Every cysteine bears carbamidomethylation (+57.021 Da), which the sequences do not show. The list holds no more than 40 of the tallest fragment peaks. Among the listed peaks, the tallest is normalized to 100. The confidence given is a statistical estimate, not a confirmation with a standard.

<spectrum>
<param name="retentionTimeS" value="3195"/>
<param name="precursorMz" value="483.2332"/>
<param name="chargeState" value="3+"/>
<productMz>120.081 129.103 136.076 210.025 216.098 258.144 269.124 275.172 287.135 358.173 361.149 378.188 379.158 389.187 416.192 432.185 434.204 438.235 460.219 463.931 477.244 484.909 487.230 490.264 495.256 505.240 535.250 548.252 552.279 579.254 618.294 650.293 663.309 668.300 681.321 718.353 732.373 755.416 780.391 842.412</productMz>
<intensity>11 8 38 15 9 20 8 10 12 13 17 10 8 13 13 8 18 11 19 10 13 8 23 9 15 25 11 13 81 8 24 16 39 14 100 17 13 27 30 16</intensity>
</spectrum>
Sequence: FASGAAYVEGGYQK - 99%
Molecular formula: C66H94N16O21 | Matched intensity: 67% | Protein: Uncharacterized protein (CHLRE_09g405500v5, A0A2K3DF70) | Taxon: Chlamydomonas reinhardtii
Labelled peaks: 275.172 [y2 +QK]; 438.235 [y3 +Y]; 495.256 [y4 +G]; 552.279 [y5 +G]; 681.321 [y6 +E]; 780.391 [y7 +V]; 434.204 [b5]; 505.240 [b6 +A]; 668.300 [b7 +Y]; 129.103 [y1-H2O]; 258.144 [y2-NH3]; 477.244 [y4-H2O]; 535.250 [y5-NH3]; 663.309 [y6-H2O]; 416.192 [b5-H2O]; 487.230 [b6-H2O]; 650.293 [b7-H2O]; 216.098 [int ASG]; 287.135 [int ASGA]; 120.081 [Imm-F]; 136.076 [Imm-Y]

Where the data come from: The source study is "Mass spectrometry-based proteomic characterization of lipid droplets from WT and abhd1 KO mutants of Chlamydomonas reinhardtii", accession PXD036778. Taxonomy: Chlamydomonas reinhardtii. Lipid droplets were isolated from nitrogen-starved Chlamydomonas reinhardtii wild type and two abhd1 insertional knockout mutants. Label-free proteomics compares the LD protein composition between the mutants and wild type, with three replicates each. The digesting enzyme was trypsin. Instrument = Q Exactive HF.